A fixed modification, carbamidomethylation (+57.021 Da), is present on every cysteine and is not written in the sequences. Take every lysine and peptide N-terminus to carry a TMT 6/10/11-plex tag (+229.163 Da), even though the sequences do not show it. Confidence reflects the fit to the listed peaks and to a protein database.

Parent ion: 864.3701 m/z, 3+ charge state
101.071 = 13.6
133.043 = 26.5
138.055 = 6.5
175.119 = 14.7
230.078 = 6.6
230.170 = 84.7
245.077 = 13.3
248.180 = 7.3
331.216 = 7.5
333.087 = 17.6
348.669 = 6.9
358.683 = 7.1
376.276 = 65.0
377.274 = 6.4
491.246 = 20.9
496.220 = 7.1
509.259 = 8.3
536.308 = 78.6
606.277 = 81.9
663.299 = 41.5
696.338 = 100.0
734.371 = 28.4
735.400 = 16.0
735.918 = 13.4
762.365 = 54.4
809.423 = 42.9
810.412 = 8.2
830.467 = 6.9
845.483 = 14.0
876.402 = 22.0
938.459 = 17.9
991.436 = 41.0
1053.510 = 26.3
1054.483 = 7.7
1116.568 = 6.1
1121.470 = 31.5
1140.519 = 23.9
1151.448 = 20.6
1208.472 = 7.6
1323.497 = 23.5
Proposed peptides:
- TCN(+0.98)GVNDCGDQSDELCCK, 99%
Mods: deamidation on N3
Formula: C94[13C]8H165N27[15N]2O41S4
Monoisotopic mass: 2590.0810 Da
Precursor mass error: +2.9 ppm
Matched intensity: 84%
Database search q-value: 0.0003
Source protein: Acrosin (CFI, A0ABI7ZBP8)
Organism: Felis catus
Neutral mass: 2590.088 Da
Explained peaks: y1 376.276; y2 536.308; y3 696.338; y3++ 348.669; y4 809.423; y5 938.459; y6 1053.510; y7 1140.519; b1 331.216; b2 491.246; b3 606.277; b4 663.299; b5 762.365; b6 876.402; b7 991.436; b8 1151.448; b9 1208.472; b10 1323.497; a5 734.371; ND internal 230.078; DE internal 245.077; CN(+0.98)G internal 333.087; Imm-Q 101.071; Imm-C(cam) 133.043; whole tag 230.170

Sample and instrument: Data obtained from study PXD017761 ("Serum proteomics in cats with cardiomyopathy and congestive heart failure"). Derived from Felis catus. Recorded for this sample: material: serum. Protease used: trypsin. Data acquired on Q Exactive.